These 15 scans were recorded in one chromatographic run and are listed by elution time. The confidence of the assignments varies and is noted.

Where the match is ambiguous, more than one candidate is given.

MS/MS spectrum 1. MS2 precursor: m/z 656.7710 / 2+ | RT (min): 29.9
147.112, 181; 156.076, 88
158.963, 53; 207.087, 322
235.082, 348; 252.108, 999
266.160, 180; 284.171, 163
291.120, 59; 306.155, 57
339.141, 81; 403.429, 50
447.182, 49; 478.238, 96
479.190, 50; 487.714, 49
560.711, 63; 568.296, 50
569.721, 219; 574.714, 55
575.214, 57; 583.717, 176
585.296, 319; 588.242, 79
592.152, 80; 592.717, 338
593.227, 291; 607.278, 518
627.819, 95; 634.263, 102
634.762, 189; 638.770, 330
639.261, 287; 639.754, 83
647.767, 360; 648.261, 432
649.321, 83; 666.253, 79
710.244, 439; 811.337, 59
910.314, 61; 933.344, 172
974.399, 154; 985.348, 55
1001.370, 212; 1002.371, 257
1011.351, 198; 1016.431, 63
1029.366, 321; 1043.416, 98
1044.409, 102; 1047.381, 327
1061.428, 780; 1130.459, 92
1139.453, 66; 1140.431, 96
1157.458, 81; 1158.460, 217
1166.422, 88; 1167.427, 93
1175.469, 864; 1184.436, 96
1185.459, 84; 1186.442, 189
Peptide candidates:
1. HNSYTCEATHK plus a sodium ion in place of a proton (+21.982 Da), site not determined | 90%
Fragment matches: 147.112 is y(1), 235.082 is b(2)-NH3, 252.108 is b(2), 266.160 is y(2)-H2O, 284.171 is y(2), 339.141 is b(3), 479.190 is y(8)-NH3²⁺, 574.714 is b(10)-H2O²⁺, 575.214 is b(10)-H2O²⁺ iso1, 583.717 is b(10)²⁺, 588.242 is y(10)²⁺, 607.278 is y(5), 647.767 is p-H2O²⁺, 648.261 is p-NH3²⁺, 811.337 is y(7), 910.314 is b(8)-H2O, 974.399 is y(8), 1001.370 is a(9), 1002.371 is a(9) iso1, 1011.351 is b(9)-H2O, 1029.366 is b(9), 1043.416 is y(9)-H2O, 1044.409 is y(9)-NH3, 1061.428 is y(9), 1157.458 is y(10)-H2O, 1158.460 is y(10)-NH3, 1166.422 is b(10), 1167.427 is b(10) iso1, 1175.469 is y(10)

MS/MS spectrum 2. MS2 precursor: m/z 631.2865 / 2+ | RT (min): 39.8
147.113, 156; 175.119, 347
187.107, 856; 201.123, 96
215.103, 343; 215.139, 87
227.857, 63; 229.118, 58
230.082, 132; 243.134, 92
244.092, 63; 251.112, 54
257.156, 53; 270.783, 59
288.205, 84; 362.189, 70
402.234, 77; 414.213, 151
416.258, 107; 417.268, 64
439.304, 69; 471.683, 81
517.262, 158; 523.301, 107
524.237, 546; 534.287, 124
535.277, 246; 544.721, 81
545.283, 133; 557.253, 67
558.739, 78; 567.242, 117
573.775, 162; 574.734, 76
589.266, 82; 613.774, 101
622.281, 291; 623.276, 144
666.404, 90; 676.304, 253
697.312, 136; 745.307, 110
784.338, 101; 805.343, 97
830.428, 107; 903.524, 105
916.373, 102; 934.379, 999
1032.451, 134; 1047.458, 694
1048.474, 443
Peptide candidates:
1. DVIEEHGPSEK and a sodium ion in place of a proton (+21.982 Da), position not fixed by the fragments | 90%
Fragment matches: 147.113 is y(1), 187.107 is a(2), 215.103 is b(2), 215.139 is IE-CO internal, 243.134 is IE internal, 517.262 is y(5), 524.237 is y(9)²⁺, 573.775 is y(10)²⁺, 622.281 is p-H2O²⁺, 745.307 is b(6), 784.338 is b(7)-H2O, 805.343 is y(7), 916.373 is y(8)-H2O, 934.379 is y(8), 1047.458 is y(9)

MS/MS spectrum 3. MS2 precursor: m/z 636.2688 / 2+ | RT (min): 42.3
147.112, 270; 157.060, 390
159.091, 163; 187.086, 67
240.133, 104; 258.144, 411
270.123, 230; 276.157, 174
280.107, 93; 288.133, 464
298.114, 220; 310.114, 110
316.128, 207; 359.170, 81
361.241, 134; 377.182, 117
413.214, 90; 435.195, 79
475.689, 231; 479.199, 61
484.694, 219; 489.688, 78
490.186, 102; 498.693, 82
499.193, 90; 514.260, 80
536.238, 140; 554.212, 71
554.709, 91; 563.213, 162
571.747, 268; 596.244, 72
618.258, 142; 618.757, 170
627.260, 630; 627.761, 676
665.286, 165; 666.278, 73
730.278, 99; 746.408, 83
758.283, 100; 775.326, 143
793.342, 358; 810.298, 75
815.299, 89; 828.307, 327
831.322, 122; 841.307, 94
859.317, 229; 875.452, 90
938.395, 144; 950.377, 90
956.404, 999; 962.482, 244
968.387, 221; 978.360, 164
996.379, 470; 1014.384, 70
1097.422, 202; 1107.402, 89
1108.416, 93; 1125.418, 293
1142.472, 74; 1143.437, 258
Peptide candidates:
1. EWYQETHEK with a sodium ion in place of a proton (+21.982 Da) (unlocalised) | 90%
Protein: Microtubule-associated protein 1B (Map1b, P15205); Protein's organism: Rattus norvegicus
Fragment matches: 147.112 is y(1), 159.091 is W immonium, 258.144 is y(2)-H2O, 276.157 is y(2), 288.133 is a(2), 298.114 is b(2)-H2O, 316.128 is b(2), 413.214 is y(3), 489.688 is b(7)-H2O²⁺, 490.186 is b(7)-NH3²⁺, 498.693 is b(7)²⁺, 499.193 is b(7)²⁺ iso1, 514.260 is y(4), 554.212 is b(8)-H2O²⁺, 554.709 is b(8)-NH3²⁺, 563.213 is b(8)²⁺, 571.747 is y(8)²⁺, 627.260 is p-H2O²⁺, 627.761 is p-NH3²⁺, 665.286 is y(5), 730.278 is a(5), 758.283 is b(5), 775.326 is y(6)-H2O, 793.342 is y(6), 831.322 is a(6), 841.307 is b(6)-H2O, 859.317 is b(6), 938.395 is y(7)-H2O, 956.404 is y(7), 968.387 is a(7), 978.360 is b(7)-H2O, 996.379 is b(7), 1097.422 is a(8), 1107.402 is b(8)-H2O, 1108.416 is b(8)-H2O iso1, 1125.418 is b(8), 1142.472 is y(8)

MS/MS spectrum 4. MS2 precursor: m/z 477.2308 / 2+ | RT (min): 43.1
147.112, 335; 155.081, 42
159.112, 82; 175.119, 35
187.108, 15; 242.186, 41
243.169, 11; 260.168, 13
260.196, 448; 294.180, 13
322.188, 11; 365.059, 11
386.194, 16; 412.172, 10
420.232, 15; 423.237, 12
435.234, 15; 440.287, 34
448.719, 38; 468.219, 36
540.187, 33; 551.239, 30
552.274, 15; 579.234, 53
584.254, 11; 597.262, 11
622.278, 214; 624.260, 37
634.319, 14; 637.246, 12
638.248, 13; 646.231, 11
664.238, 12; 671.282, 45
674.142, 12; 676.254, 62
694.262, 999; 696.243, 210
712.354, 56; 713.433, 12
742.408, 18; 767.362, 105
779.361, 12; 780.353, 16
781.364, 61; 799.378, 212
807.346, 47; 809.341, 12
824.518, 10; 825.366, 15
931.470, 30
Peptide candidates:
1. GPSSVEDIK and a sodium ion in place of a proton (+21.982 Da), position not fixed by the fragments | 90%
Fragment matches: 147.112 is y(1), 155.081 is b(2), 159.112 is SV-CO internal, 187.108 is SV internal, 242.186 is y(2)-H2O, 243.169 is y(2)-NH3, 260.196 is y(2), 448.719 is y(8)²⁺, 551.239 is a(6), 579.234 is b(6), 637.246 is PSSVE(+21.98)D internal, 676.254 is b(7)-H2O, 694.262 is b(7), 712.354 is y(6), 781.364 is y(7)-H2O, 799.378 is y(7), 807.346 is b(8)

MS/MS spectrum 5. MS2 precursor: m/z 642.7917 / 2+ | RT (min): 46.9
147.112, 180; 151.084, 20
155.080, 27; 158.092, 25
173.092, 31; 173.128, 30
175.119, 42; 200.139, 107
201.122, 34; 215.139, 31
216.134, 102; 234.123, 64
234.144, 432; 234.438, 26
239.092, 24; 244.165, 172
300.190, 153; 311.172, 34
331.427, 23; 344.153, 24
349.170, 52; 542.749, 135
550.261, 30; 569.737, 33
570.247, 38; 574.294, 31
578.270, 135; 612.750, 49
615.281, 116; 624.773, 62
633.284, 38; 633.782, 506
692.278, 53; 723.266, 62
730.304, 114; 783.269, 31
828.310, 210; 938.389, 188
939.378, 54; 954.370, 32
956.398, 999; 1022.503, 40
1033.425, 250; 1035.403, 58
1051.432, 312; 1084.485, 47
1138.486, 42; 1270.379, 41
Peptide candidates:
1. EAKPEDLMDSK with a sodium ion in place of a proton (+21.982 Da); the site is not settled | 90%
Protein: Vesicle-associated membrane protein-associated protein B (Vapb, Q9Z269); Protein's organism: Rattus norvegicus
Fragment matches: 147.112 is y(1), 173.092 is a(2), 200.139 is AK internal, 216.134 is y(2)-H2O, 234.144 is y(2), 311.172 is b(3)-H2O, 349.170 is y(3), 542.749 is y(9)²⁺, 569.737 is b(10)²⁺, 578.270 is y(10)²⁺, 633.782 is p-H2O²⁺, 692.278 is b(6), 723.266 is PED(+21.98)LMD internal, 730.304 is y(6), 938.389 is y(8)-H2O, 939.378 is y(8)-NH3, 956.398 is y(8), 1033.425 is b(9)-H2O, 1051.432 is b(9), 1084.485 is y(9)

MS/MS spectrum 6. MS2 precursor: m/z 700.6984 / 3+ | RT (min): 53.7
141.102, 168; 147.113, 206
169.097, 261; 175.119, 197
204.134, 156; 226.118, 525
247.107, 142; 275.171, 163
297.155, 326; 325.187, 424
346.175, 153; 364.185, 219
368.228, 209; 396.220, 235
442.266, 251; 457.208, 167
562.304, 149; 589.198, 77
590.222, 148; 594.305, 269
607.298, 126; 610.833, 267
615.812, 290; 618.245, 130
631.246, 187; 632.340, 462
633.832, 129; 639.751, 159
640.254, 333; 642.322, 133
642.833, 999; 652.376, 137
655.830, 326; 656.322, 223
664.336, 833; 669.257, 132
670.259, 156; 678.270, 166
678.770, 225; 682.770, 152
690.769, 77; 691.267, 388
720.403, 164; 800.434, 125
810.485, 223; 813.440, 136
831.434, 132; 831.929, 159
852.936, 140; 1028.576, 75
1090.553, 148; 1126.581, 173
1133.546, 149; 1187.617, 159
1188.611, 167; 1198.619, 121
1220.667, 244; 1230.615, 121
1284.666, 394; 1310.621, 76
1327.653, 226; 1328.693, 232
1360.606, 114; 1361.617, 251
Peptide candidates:
1. APQVYTIPPPK(+43.01)EQM(+15.99)AKDK | 20%
2. APQVYTIPPPKEQM(+15.99)AK(+43.01)DK | 15%
3. something else | 65%
Fragment matches, taking the likeliest candidate: 141.102 is a(2), 147.113 is y(1), 169.097 is b(2), 297.155 is b(3), 325.187 is PQV internal, 346.175 is VYT-H2O internal, 364.185 is VYT internal, 368.228 is a(4), 396.220 is b(4), 607.298 is y(10)-NH3²⁺, 615.812 is y(10)²⁺, 632.340 is y(11)-CH4SO²⁺, 642.322 is b(6)-H2O, 655.830 is y(11)-NH3²⁺, 664.336 is y(11)²⁺, 852.936 is y(14)²⁺, 1133.546 is y(9), 1230.615 is y(10), 1310.621 is y(11)-NH3, 1327.653 is y(11)

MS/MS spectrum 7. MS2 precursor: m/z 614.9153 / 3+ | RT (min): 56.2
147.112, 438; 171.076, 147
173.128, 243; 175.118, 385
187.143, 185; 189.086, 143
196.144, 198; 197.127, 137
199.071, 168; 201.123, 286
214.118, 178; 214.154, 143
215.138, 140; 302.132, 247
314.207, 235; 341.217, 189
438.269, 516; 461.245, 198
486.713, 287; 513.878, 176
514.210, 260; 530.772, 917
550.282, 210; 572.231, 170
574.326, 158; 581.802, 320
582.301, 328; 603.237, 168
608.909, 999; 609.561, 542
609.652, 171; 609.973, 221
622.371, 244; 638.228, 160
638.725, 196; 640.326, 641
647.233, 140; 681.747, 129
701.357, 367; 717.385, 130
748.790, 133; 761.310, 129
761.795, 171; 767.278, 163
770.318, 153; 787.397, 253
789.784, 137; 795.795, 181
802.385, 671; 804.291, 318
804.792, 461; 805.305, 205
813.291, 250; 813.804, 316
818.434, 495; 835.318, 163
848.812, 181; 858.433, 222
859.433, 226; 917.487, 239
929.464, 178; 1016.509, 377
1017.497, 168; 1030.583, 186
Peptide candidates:
1. ESSPTYSPGFSDSTSGAK with a calcium ion in place of two protons (+37.947 Da) (unlocalised) | 35%
2. something else | 65%
Fragment matches: 147.112 is y(1), 189.086 is a(2), 199.071 is b(2)-H2O, 201.123 is y(2)-NH3, 513.878 is y(15)³⁺, 514.210 is y(15)³⁺ iso1, 550.282 is y(6), 608.909 is p-H2O³⁺, 761.310 is y(15)-H2O²⁺, 761.795 is y(15)-NH3²⁺, 770.318 is y(15)²⁺, 805.305 is y(16)-NH3²⁺

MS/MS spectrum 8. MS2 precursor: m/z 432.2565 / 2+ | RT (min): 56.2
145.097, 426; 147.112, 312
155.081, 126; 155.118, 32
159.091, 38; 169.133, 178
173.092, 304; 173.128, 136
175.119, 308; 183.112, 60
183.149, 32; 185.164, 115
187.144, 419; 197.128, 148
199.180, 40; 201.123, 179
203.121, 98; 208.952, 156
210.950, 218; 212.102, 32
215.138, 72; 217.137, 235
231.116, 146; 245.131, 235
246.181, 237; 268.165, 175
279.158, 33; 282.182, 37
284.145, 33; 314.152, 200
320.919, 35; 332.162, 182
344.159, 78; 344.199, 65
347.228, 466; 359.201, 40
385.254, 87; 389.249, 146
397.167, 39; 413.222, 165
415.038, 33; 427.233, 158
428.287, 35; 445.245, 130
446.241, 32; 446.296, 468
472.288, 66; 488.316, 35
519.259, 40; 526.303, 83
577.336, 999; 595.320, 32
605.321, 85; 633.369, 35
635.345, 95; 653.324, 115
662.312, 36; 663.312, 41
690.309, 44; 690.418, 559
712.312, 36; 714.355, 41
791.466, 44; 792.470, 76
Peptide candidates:
1. ATIMVTVK selected as M+1 | 90%
Intensity explained: 64%; Protein: Renin receptor (Atp6ap2, Q6AXS4); Protein's organism: Rattus norvegicus; Order not shown by the fragments: none
Fragment matches: 145.097 is a(2), 147.112 is y(1), 155.081 is b(2)-H2O, 173.092 is b(2), 173.128 is VT-CO internal, 183.112 is VT-H2O internal, 201.123 is VT internal, 203.121 is MV-CO internal, 215.138 is y(4)-NH3²⁺, 217.137 is IM-CO internal, 231.116 is MV internal, 245.131 is IM internal, 246.181 is y(2), 268.165 is b(3)-H2O, 314.152 is MVT-H2O internal, 332.162 is MVT internal, 344.199 is IMV internal, 347.228 is y(3), 428.287 is y(4)-H2O, 445.245 is TIMV internal, 446.296 is y(4), 577.336 is y(5), 690.418 is y(6), 791.466 is y(7), 792.470 is y(7) iso1

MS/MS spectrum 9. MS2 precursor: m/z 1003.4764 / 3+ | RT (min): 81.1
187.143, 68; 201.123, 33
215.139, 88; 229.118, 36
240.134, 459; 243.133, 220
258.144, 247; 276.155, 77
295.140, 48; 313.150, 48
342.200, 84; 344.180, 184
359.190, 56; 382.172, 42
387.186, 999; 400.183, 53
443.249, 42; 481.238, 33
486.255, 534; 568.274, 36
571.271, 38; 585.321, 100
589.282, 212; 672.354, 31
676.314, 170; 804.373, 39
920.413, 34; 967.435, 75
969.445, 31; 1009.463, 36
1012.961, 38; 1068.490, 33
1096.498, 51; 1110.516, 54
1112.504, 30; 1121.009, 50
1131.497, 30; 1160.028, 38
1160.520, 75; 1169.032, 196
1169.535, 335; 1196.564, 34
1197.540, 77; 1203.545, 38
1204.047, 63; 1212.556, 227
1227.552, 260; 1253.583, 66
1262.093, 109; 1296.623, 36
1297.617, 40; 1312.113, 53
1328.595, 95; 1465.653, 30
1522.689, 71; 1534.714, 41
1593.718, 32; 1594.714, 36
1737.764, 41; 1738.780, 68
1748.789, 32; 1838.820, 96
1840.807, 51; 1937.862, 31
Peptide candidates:
1. (+43.01)-TLEVVSPSQSVTGSAGHTPYYQSPTDEK | 90%
Intensity explained: 82%; Protein: Microtubule-associated protein 1B (Map1b, P15205); Protein's organism: Rattus norvegicus; Order not shown by the fragments: T1-L2, P7-Q9, G13-S14, P19-Y20, P24-D26, E27-K28
Fragment matches: 201.123 is VT internal, 215.139 is LE-CO internal, 229.118 is EV internal, 240.134 is b(2)-H2O, 243.133 is LE internal, 258.144 is b(2), 276.155 is y(2), 295.140 is PSQ-H2O internal, 313.150 is PSQ internal, 342.200 is LEV internal, 359.190 is a(3), 387.186 is b(3), 400.183 is SPSQ internal, 486.255 is b(4), 571.271 is y(5)-H2O, 585.321 is b(5), 589.282 is y(5), 672.354 is b(6), 676.314 is y(6), 804.373 is y(7), 967.435 is y(8), 969.445 is y(18)²⁺, 1012.961 is y(19)²⁺, 1160.028 is y(22)-H2O²⁺, 1160.520 is y(22)-NH3²⁺, 1169.032 is y(22)²⁺, 1169.535 is y(22)²⁺ iso1, 1203.545 is y(23)-H2O²⁺, 1204.047 is y(23)-H2O²⁺ iso1, 1212.556 is y(23)²⁺, 1227.552 is y(10), 1262.093 is y(24)²⁺, 1328.595 is y(11), 1465.653 is y(12), 1522.689 is y(13), 1593.718 is y(14), 1594.714 is y(14) iso1, 1737.764 is y(16), 1738.780 is y(16) iso1, 1838.820 is y(17)

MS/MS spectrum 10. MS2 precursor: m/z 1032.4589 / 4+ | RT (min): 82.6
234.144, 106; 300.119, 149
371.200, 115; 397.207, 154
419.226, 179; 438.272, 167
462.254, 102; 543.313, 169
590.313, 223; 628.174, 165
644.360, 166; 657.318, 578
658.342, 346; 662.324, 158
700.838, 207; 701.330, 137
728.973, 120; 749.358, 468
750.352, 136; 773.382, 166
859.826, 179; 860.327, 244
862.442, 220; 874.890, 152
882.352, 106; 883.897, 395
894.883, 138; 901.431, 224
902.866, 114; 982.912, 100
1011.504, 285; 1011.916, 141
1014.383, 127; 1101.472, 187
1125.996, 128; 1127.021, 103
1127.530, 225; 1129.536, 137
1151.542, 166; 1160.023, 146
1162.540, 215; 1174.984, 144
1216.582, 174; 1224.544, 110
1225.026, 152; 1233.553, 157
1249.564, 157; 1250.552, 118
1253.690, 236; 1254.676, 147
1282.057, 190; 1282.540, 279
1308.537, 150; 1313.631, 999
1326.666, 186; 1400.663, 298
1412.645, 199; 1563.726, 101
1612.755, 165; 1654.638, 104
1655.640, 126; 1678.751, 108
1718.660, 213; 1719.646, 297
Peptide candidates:
1. QS(+79.97)PDHPTVGAGMLHITENGPTEVDYSPSDIQDSSLSHK | 80%
2. something else | 20%
Fragment matches: 300.119 is PSD internal, 371.200 is y(3), 628.174 is b(5)-NH3, 657.318 is y(12)²⁺, 658.342 is y(6), 700.838 is y(13)²⁺, 773.382 is y(7), 901.431 is y(8), 1129.536 is y(10), 1216.582 is y(11), 1225.026 is b(23)²⁺, 1233.553 is b(24)-H3PO4²⁺, 1282.540 is b(24)²⁺, 1313.631 is y(12), 1400.663 is y(13), 1563.726 is y(14), 1678.751 is y(15)

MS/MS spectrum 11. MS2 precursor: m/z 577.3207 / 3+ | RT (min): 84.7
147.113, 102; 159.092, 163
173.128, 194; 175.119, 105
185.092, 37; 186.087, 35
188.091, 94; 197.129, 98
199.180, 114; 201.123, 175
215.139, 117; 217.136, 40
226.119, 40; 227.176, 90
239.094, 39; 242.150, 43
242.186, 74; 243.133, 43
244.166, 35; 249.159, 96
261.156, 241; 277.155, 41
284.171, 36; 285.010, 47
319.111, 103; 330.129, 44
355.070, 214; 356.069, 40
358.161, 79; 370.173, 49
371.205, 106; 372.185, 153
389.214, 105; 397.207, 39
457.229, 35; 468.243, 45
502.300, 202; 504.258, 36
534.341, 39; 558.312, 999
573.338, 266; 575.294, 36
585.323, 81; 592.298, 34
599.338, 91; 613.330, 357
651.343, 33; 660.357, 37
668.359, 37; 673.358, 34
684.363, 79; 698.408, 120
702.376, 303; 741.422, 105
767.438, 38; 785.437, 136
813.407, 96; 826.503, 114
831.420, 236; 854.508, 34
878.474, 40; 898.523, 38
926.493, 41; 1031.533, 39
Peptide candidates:
1. LKEDLVSLEEALQNK selected as M+1 | 99%
Intensity explained: 39%; Protein: RB1-inducible coiled-coil protein 1 (Rb1cc1, D3ZHK4); Protein's organism: Rattus norvegicus; Order not shown by the fragments: L1-K2, E3-L5
Fragment matches: 147.113 is y(1), 242.186 is b(2), 261.156 is y(2), 330.129 is EEA internal, 358.161 is EDL internal, 371.205 is y(3)-H2O, 372.185 is y(3)-NH3, 389.214 is y(3), 457.229 is EDLV internal, 468.243 is b(4)-H2O, 502.300 is y(4), 573.338 is y(5), 599.338 is b(5), 684.363 is y(6)-H2O, 698.408 is b(6), 702.376 is y(6), 785.437 is b(7), 813.407 is y(7)-H2O, 831.420 is y(7), 898.523 is b(8), 926.493 is y(8)-H2O, 1031.533 is y(9)

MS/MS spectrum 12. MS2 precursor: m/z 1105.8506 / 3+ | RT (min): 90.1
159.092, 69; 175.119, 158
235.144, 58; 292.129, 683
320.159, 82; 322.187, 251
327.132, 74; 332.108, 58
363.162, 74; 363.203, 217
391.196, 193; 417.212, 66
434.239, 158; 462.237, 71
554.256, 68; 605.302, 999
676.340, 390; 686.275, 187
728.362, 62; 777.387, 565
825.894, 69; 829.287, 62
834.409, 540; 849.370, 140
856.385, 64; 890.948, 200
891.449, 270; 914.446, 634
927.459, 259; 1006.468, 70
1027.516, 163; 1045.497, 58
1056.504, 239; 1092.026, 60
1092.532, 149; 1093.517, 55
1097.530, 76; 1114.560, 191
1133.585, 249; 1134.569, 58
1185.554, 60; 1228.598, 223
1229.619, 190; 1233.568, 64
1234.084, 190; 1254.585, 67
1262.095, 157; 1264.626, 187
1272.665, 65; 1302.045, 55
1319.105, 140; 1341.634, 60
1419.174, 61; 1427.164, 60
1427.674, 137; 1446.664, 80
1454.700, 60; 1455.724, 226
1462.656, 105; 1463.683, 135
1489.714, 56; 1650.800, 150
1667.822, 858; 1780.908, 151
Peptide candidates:
1. AGYVASENGPWATDDIPDNLNSIHTAPGEFR selected as M+1 | 99%
Intensity explained: 80%; Protein: Double-stranded RNA-specific adenosine deaminase (Adar, P55266); Protein's organism: Rattus norvegicus; Order not shown by the fragments: A1-Y3, S6-E7, P10-W11, T13-D15, P17-D18, N19-L20, P27-E29
Fragment matches: 159.092 is W immonium, 175.119 is y(1), 292.129 is b(3), 320.159 is GYV internal, 322.187 is y(2), 327.132 is PDN internal, 332.108 is TDD internal, 363.203 is a(4), 391.196 is b(4), 434.239 is a(5), 462.237 is b(5), 554.256 is PDNLN internal, 605.302 is y(5), 676.340 is y(6), 686.275 is PWATDD internal, 728.362 is y(13)²⁺, 777.387 is y(7), 825.894 is y(15)-NH3²⁺, 834.409 is y(15)²⁺, 849.370 is b(9), 890.948 is y(16)²⁺, 891.449 is y(16)²⁺ iso1, 914.446 is y(8), 1027.516 is y(9), 1056.504 is y(19)²⁺, 1092.026 is y(20)²⁺, 1092.532 is y(20)²⁺ iso1, 1097.530 is y(10)-NH3, 1114.560 is y(10), 1228.598 is y(11), 1233.568 is y(22)²⁺, 1262.095 is y(23)²⁺, 1319.105 is y(24)²⁺, 1427.164 is y(26)²⁺, 1427.674 is y(26)²⁺ iso1, 1455.724 is y(13), 1462.656 is y(27)²⁺, 1650.800 is y(15)-NH3, 1667.822 is y(15), 1780.908 is y(16)

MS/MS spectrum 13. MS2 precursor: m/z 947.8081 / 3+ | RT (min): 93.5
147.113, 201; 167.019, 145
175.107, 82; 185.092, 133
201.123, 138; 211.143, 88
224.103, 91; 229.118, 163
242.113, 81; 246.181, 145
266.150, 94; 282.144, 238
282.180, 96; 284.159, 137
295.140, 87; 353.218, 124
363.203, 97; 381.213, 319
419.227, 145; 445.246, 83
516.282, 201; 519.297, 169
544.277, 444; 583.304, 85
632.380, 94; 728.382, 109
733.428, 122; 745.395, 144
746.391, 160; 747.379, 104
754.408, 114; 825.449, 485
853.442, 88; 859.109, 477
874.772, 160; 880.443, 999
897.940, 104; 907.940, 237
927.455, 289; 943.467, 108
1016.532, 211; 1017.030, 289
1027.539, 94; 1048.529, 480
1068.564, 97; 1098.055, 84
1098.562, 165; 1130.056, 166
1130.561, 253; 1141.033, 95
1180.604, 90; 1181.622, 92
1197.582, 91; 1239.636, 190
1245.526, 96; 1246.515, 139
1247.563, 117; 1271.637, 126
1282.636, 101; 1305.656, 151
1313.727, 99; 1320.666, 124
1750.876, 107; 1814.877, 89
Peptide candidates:
1. TTTAPSVYPLVPGCSDTSGSSVTLGCLVK selected as M+1 | 60%
2. something else | 40%
Fragment matches: 147.113 is y(1), 175.107 is a(2), 185.092 is b(2)-H2O, 246.181 is y(2), 445.246 is y(4)-NH3, 519.297 is y(5), 632.380 is y(6), 733.428 is y(7)

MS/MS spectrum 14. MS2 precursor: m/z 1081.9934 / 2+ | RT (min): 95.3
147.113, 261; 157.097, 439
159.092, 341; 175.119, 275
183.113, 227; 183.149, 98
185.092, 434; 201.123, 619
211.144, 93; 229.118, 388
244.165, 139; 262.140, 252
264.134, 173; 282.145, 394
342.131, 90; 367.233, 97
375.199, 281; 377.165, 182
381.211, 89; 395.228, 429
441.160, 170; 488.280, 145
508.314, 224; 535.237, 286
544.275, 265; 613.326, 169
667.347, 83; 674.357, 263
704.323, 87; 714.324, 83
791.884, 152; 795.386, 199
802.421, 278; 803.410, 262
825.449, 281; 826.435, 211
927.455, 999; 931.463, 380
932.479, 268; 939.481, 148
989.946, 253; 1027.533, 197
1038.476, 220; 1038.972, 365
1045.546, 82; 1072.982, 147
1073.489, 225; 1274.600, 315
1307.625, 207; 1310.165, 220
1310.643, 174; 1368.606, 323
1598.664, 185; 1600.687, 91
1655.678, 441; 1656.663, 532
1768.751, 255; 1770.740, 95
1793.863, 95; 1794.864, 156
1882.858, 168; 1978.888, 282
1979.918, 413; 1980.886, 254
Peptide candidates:
1. SPPLIGSESAYEDFLSADDK and a sodium ion in place of a proton (+21.982 Da), position not fixed by the fragments | 90%
Protein: Microtubule-associated protein 1B (Map1b, P15205); Protein's organism: Rattus norvegicus
Fragment matches: 147.113 is y(1), 157.097 is a(2), 185.092 is b(2), 262.140 is y(2), 264.134 is b(3)-H2O, 282.145 is b(3), 367.233 is a(4), 377.165 is y(3), 395.228 is b(4), 508.314 is b(5), 535.237 is y(5), 795.386 is y(7), 939.481 is b(10), 989.946 is y(18)²⁺, 1038.476 is y(19)²⁺, 1038.972 is y(19)²⁺ iso1, 1072.982 is p-H2O²⁺, 1073.489 is p-NH3²⁺, 1368.606 is b(13), 1598.664 is y(14), 1655.678 is y(15), 1768.751 is y(16), 1978.888 is y(18)

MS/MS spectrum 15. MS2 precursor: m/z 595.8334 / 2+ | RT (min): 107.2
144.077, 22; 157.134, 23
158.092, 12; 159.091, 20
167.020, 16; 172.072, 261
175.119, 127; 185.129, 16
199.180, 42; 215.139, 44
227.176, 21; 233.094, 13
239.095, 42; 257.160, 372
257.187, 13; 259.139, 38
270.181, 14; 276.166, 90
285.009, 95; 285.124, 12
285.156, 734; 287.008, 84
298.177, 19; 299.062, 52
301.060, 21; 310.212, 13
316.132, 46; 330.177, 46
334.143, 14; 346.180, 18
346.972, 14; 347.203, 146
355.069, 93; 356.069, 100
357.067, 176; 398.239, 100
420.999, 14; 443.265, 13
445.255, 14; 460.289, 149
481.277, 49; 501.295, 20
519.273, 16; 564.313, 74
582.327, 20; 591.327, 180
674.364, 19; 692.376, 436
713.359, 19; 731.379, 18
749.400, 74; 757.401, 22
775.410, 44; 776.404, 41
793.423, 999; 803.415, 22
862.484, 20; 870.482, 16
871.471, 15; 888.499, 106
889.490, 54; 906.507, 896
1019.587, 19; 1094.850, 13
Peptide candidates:
1. (+43.01)-GAILTTMLATR | 90%
Intensity explained: 82%; Order not shown by the fragments: G1-A2
Fragment matches: 144.077 is a(2), 157.134 is AI-CO internal, 158.092 is y(1)-NH3, 172.072 is b(2), 175.119 is y(1), 185.129 is AI internal, 199.180 is IL-CO internal, 215.139 is LT internal, 227.176 is IL internal, 233.094 is TM internal, 257.160 is a(3), 259.139 is y(2)-NH3, 276.166 is y(2), 285.156 is b(3), 316.132 is TTM-H2O internal, 330.177 is y(3)-NH3, 334.143 is TTM internal, 346.180 is TML internal, 347.203 is y(3), 398.239 is b(4), 443.265 is y(4)-NH3, 460.289 is y(4), 481.277 is b(5)-H2O, 501.295 is y(9)-H2O²⁺, 582.327 is b(6)-H2O, 591.327 is y(5), 674.364 is y(6)-H2O, 692.376 is y(6), 713.359 is b(7)-H2O, 731.379 is b(7), 775.410 is y(7)-H2O, 776.404 is y(7)-NH3, 793.423 is y(7), 888.499 is y(8)-H2O, 906.507 is y(8), 1019.587 is y(9)

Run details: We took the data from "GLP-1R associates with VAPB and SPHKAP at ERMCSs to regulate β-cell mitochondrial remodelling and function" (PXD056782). Organism: Rattus norvegicus. Enzyme: trypsin. Spectra were recorded on Q Exactive using HCD fragmentation.